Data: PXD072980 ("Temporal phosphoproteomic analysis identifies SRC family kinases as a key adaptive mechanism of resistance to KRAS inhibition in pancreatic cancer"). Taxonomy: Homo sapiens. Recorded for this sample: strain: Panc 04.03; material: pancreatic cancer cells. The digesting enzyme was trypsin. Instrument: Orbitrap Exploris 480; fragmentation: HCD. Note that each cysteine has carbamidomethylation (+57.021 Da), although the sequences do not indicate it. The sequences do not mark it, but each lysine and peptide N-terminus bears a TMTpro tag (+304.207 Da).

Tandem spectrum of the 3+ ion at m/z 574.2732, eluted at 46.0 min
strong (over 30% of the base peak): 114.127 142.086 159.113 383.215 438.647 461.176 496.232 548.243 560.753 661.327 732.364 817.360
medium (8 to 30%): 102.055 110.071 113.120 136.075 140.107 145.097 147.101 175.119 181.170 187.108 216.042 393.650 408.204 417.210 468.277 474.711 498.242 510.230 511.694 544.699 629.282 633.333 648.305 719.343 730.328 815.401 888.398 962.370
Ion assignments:
mz,ion
175.119,y(1) +R
383.215,y(3) +HA
498.242,y(4) +D
629.282,y(5) +M
730.328,y(6) +T
817.360,y(7) +S
888.398,y(8) +A
548.243,b(1) +Y(ph)
661.327,b(2) +L
732.364,b(3) +A
815.401,b(4)-H2O
633.333,a(2)
110.071,Imm-H
136.075,Imm-Y
216.042,Imm-Y(ph)
Assignment: Y(ph)LATASTMDHAR (99%)
PTMs: phosphorylation on Y1; Calculated mass: 1719.7976 Da; Matched intensity: 39%; Cleavages seen: 10 of 11; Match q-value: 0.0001; Species: Homo sapiens; Observed mass: 1719.798 Da; Order taken from the database: H10-A11